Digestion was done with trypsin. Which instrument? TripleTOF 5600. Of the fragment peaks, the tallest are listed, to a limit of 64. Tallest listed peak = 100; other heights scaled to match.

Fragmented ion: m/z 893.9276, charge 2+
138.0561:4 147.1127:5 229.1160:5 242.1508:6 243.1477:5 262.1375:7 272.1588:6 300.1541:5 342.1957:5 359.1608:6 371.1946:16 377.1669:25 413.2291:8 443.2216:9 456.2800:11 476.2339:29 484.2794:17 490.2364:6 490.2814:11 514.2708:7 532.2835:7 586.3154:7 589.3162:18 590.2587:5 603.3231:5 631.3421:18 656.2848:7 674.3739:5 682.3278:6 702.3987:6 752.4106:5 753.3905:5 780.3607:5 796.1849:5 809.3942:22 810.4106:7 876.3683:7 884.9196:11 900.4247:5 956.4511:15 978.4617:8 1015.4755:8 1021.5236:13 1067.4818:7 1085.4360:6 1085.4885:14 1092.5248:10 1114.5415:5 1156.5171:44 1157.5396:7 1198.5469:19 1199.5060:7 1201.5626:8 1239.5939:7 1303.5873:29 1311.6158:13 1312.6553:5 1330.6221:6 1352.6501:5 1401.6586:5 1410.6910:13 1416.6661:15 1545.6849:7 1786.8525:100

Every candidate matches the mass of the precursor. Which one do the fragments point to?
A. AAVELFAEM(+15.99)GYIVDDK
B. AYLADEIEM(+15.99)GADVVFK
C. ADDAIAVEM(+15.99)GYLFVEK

Best fit: A

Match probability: 0.90
Annotation: 147.1127 [y1] | 262.1375 [y2] | 377.1669 [y3] | 476.2339 [y4] | 589.3162 [y5] | 809.3942 [y7] | 956.4511 [y8] | 1085.4885 [y9] | 1156.5171 [y10] | 1303.5873 [y11] | 1416.6661 [y12] | 1545.6849 [y13] | 242.1508 [b3] | 371.1946 [b4] | 484.2794 [b5] | 631.3421 [b6] | 978.4617 [b9] | 1198.5469 [b11] | 1311.6158 [b12] | 1410.6910 [b13] | 359.1608 [y3-H2O] | 1067.4818 [y9-H2O] | 1092.5248 [y10-CH4SO] | 1239.5939 [y11-CH4SO] | 456.2800 [a5] | 884.9196 [precursor-H2O++] | 1786.8525 [precursor] | 229.1160 [VE internal] | 300.1541 [AVE internal]